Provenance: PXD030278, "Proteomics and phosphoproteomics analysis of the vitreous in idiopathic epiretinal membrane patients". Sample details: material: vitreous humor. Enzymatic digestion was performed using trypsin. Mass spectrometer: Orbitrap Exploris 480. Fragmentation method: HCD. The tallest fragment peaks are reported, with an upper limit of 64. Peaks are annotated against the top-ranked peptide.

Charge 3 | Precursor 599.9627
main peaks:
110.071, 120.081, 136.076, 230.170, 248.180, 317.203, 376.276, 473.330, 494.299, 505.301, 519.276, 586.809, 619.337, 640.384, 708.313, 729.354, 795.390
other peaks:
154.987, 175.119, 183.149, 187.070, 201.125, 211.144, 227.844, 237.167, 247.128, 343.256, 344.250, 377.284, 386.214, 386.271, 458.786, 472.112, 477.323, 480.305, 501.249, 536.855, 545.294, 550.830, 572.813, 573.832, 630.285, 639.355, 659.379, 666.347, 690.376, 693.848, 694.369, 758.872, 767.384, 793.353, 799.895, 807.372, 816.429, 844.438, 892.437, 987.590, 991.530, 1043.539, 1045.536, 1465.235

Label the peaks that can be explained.
175.119: y1; 793.353: y6; 317.203: b1; 519.276: b2; 666.347: b3; 795.390: b4; 892.437: b5; 386.214: y3-CH4SO; 630.285: y5-CH4SO; 729.354: y6-CH4SO; 120.081: immonium F; 230.170: tag ion

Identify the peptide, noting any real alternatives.
(tmt)-SW(ox)FEPLVEDM(ox)QR
Confidence: probable
Alternatives: nothing close